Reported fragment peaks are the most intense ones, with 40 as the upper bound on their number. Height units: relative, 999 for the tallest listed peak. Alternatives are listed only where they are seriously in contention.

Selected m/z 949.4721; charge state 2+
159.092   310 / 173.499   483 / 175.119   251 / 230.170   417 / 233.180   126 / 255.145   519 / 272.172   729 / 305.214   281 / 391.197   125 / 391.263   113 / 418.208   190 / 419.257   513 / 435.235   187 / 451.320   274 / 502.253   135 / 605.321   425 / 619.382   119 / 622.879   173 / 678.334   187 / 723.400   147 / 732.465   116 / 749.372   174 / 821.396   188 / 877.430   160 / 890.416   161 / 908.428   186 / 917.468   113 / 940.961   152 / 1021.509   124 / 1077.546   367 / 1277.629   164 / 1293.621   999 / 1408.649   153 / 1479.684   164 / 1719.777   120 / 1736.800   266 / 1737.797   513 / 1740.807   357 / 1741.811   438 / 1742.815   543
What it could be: {"[TMTpro]-NADSESLQAGWYPR": "99%"}
Modified residues: a TMTpro tag on the N-terminus | Molecular formula: C77[13C]7H125N21[15N]2O27 | Calculated monoisotopic mass: 1896.9291 Da | Precursor mass error: +0.3 ppm | Share of listed intensity explained: 60% | Bonds covered: 12 of 13 | Protein match: 8-oxo-dGDP phosphatase NUDT18 (Nudt18, Q641Y7) | Location: 134-147
Ion assignments:
* 159.092 = Imm-W
* 175.119 = y1
* 255.145 = y2-17
* 272.172 = y2
* 305.214 = whole tag
* 391.263 = a1
* 418.208 = y3-17
* 419.257 = b1
* 435.235 = y3
* 605.321 = b3
* 678.334 = y5
* 749.372 = y6
* 821.396 = b5
* 877.430 = y7
* 890.416 = b6-18
* 908.428 = b6
* 940.961 = precursor-17^2
* 1021.509 = b7
* 1077.546 = y9
* 1277.629 = b10
* 1293.621 = y11
* 1408.649 = y12
* 1479.684 = y13

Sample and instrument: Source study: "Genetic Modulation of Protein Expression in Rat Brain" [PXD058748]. The sample was prepared from Rattus norvegicus. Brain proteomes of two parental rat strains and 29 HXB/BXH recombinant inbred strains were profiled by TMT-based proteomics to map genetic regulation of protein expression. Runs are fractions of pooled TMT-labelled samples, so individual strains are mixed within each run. Conditions of this sample: material: whole brain. Digest: trypsin. Acquired on Orbitrap Fusion with HCD.